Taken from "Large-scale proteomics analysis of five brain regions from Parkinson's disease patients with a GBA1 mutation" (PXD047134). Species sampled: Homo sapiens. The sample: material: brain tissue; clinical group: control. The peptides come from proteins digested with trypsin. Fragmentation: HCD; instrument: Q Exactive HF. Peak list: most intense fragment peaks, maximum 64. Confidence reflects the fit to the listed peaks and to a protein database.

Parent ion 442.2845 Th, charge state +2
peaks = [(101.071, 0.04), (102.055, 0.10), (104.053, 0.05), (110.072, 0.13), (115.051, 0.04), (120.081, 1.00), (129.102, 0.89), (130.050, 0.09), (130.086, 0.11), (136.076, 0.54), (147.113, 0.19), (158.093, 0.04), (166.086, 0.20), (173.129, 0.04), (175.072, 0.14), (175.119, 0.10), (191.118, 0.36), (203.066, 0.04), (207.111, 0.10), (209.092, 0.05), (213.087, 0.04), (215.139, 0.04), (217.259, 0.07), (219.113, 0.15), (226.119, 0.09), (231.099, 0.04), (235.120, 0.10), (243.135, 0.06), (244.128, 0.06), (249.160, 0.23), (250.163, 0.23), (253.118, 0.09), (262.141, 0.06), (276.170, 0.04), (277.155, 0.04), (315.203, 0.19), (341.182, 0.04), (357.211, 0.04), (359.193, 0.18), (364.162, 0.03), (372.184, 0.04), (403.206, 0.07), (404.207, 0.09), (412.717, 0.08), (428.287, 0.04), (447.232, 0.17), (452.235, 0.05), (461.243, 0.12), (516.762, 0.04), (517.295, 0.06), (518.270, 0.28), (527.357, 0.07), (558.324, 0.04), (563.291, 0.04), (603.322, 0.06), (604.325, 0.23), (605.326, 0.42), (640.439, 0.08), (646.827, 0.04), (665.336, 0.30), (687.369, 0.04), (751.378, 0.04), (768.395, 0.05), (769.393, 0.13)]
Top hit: DKLVLPAK - probable
Modified residues: none; Calculated mass: 882.5539 Da; Precursor error: +0.7 ppm; Intensity explained: 20%; Backbone bonds with an ion: 5 of 7; Protein: Neural cell adhesion molecule 2 (NCAM2, O15394); Location: 437-444; Species: Homo sapiens; Residues whose order the peaks leave open: D1-K2, P6-A7
Fragment annotation: y(1) at 147.11, y(3) at 315.20, y(4) at 428.29, y(5) at 527.36, y(6) at 640.44, b(2) at 244.13, b(3) at 357.21, y(1)-H2O at 129.10, y(1)-NH3 at 130.09, b(2)-H2O at 226.12